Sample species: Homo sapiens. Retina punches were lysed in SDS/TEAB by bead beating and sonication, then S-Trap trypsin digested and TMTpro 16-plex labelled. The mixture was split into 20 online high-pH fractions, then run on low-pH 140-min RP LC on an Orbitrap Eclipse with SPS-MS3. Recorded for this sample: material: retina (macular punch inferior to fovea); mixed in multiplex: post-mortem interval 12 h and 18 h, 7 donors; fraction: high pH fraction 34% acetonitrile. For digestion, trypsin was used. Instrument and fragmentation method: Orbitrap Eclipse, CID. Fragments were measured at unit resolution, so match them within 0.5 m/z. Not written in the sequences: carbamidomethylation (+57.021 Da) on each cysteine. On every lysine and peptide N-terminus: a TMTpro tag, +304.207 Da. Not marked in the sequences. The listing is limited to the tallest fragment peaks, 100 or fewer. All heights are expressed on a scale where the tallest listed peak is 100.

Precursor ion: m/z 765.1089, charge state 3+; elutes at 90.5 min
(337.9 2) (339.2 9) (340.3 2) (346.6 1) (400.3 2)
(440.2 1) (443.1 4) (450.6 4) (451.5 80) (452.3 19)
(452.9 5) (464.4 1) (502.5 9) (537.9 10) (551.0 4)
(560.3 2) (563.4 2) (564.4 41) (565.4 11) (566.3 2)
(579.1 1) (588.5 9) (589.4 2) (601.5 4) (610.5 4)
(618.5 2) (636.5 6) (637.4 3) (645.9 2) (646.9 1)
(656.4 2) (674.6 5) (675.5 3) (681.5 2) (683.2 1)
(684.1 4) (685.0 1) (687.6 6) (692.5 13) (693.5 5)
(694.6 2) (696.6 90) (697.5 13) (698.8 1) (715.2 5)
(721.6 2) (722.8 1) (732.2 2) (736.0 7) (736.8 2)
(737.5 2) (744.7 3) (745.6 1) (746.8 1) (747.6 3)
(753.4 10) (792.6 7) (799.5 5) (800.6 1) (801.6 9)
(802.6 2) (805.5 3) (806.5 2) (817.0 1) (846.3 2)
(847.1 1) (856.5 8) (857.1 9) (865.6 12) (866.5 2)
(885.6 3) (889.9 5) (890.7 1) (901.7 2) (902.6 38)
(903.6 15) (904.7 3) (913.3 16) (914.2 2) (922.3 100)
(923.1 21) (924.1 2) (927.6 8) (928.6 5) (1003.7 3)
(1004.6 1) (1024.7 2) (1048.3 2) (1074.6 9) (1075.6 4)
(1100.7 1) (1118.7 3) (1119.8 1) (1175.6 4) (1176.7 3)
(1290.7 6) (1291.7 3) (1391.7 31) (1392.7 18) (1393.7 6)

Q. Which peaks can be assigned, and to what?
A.
922.3: b13++
696.6: b9++
451.5: y1
564.4: y2
902.6: y5
1391.7: b9
1392.7: b9 isotope
913.3: b13-H2O++ or y13-NH3++
903.6: y5 isotope
692.5: y3
537.9: b6++
588.5: b7++
502.5: y6++
801.6: b11++
1074.6: b6
927.6: b5
736.0: b10-H2O++
792.6: b11-H2O++
1290.7: b8
636.5: b3
693.5: y3 isotope
799.5: b4
928.6: b5 isotope
1175.6: b7
610.5: y8++
1075.6: b6 isotope
684.1: y9++
1118.7: y7
1003.7: y6
885.6: y5-NH3
1176.7: b7 isotope
1291.7: b8 isotope
805.5: y4
637.4: b3 isotope
645.9: b8++
806.5: y4 isotope
1004.6: y6 isotope
800.6: b4 isotope
1119.8: y7 isotope

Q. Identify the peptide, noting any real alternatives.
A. FIAYQFTDTPLQIK [0.99]

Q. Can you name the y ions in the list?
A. y1, y2, y3, y4, y5, y6, y7, y8 and y9.